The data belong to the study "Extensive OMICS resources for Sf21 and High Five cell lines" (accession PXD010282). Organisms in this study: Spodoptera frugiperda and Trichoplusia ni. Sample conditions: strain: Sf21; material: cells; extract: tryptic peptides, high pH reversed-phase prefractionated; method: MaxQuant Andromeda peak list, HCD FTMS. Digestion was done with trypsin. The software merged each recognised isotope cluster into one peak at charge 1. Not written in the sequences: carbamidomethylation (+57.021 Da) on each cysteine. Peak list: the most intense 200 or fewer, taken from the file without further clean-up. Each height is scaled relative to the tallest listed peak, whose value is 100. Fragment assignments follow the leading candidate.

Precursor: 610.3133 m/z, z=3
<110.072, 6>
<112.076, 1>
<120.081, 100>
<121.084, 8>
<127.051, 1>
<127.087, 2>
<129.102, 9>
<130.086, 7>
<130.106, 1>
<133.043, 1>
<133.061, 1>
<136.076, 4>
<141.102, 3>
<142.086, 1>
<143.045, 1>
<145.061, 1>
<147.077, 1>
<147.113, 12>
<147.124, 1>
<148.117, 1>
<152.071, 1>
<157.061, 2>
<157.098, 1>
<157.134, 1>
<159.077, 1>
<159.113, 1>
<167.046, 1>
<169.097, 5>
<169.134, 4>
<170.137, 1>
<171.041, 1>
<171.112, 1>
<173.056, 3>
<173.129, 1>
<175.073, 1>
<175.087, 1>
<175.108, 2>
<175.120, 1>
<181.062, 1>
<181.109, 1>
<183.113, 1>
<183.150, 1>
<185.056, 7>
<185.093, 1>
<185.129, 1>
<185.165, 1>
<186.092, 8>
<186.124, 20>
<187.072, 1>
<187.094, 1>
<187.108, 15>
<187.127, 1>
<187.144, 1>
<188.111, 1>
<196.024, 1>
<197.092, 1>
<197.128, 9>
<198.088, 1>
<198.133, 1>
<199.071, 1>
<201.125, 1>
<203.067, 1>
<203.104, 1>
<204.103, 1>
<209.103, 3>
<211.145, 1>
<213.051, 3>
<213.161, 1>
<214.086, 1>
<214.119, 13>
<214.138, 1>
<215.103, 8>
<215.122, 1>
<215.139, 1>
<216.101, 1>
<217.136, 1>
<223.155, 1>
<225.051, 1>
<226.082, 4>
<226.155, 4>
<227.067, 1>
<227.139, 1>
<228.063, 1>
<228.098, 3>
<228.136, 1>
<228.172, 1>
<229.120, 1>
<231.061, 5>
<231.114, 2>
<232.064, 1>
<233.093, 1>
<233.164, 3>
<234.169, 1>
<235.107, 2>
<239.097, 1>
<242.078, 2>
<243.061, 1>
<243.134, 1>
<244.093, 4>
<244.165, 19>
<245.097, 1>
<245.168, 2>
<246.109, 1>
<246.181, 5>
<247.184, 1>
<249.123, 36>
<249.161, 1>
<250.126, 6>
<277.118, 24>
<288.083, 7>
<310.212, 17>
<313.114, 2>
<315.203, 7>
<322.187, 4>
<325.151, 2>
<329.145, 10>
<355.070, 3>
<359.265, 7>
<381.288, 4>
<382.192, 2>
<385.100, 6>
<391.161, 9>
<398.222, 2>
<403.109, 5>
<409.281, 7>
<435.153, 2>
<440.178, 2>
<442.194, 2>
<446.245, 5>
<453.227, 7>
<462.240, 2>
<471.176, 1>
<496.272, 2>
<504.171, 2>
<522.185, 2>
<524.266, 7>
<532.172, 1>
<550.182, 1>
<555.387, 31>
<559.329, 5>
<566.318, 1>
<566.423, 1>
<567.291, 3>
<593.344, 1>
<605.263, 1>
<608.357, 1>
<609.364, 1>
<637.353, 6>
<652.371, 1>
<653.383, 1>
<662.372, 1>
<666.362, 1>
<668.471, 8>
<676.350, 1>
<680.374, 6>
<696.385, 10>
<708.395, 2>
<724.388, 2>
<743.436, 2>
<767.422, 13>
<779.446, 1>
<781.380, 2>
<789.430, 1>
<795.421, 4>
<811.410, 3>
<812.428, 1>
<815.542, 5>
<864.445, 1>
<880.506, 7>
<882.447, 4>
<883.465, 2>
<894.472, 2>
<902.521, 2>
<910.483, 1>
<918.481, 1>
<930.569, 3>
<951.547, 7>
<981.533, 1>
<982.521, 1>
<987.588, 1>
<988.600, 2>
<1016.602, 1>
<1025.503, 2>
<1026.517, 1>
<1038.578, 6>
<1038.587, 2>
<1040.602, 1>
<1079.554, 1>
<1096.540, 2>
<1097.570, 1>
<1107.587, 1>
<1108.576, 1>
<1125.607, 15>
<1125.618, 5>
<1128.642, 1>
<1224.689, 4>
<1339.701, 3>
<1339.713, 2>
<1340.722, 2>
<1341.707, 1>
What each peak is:
147.113	y1 +K
244.165	y2 +P
315.203	y3 +A
446.245	y4 +M
559.329	y5 +L
696.385	y6 +H
767.422	y7 +A
880.506	y8 +I
951.547	y9 +A
1038.578	y10 +S
1125.607	y11 +S
1339.701	y13 +DV
277.118	b2 +FE
391.161	b3 +N
605.263	b5 +VD
129.102	y1-18
130.086	y1-17
226.155	y2-18
227.139	y2-17
1108.576	y11-17
249.123	a2
141.102	int. AP-28
147.077	int. SS-28
157.061	int. SS-18
157.134	int. AI-28
159.077	int. SA
159.113	int. VS-28
169.097	int. AP
175.073	int. SS
181.109	int. AH-28
185.129	int. AI
186.124	int. NV-28
187.108	int. VS
209.103	int. AH
214.119	int. NV
215.103	int. VD
226.082	int. EN-18
228.098	int. SSA-18
244.093	int. EN
246.109	int. SSA
322.187	int. IAH
329.145	int. NVD
382.192	int. HLM
453.227	int. AHLM
110.072	Imm-H
120.081	Imm-F
121.084	Imm-F+i
130.106	y1-18+i
148.117	y1+i
188.111	int. VS+i
215.122	int. NV+i
245.097	int. EN+i
245.168	y2+i
250.126	a2+i
Best hit: FENVDVSSAIAHLMAPK [99%]
Mass error: -0.5 ppm; Matched intensity: 58%; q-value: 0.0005; Precursor neutral mass: 1827.918 Da; Stretches of unproven order: F1-E2